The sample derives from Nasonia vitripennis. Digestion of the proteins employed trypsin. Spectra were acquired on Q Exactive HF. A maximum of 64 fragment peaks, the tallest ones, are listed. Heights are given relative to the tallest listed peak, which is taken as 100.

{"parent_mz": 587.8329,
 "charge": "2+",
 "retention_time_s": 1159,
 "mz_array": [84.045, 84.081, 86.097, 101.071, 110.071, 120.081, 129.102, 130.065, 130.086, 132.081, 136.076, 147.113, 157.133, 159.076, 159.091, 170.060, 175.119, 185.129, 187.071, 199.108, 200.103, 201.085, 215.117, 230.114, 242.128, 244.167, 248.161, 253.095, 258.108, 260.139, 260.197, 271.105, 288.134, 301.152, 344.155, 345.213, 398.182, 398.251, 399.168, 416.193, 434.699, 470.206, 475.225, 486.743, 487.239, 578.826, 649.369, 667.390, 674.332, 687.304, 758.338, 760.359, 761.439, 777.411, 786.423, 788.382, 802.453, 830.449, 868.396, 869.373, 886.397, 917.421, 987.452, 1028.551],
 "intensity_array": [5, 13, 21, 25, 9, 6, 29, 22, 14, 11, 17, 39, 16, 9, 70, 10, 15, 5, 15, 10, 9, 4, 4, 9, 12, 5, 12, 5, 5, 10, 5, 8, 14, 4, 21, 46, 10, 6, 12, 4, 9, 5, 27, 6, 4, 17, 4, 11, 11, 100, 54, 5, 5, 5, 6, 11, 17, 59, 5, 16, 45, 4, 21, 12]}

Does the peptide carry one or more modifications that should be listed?
Negative.

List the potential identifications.
AIGRPATYPTK
P(correct): 0.99

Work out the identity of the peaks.
830.449 b8; 345.213 y3; 147.113 y1; 129.102 y1-H2O; 86.097 L/I immonium; 802.453 a8; 578.826 prec-H2O²⁺; 136.076 Y immonium; 157.133 a2; 130.086 y1-NH3; 84.081 K-NH3 immonium; 1028.551 b10; 248.161 y2; 667.390 b7; 398.251 b4; 777.411 y7; 185.129 b2
Looks chimeric with: WTQAPDNGER/2 at m/z 587.27, with 175.119 y1; 288.134 b2; 416.193 b3; 475.225 y4; 687.304 y6; 758.338 y7; 886.397 y8; 987.452 y9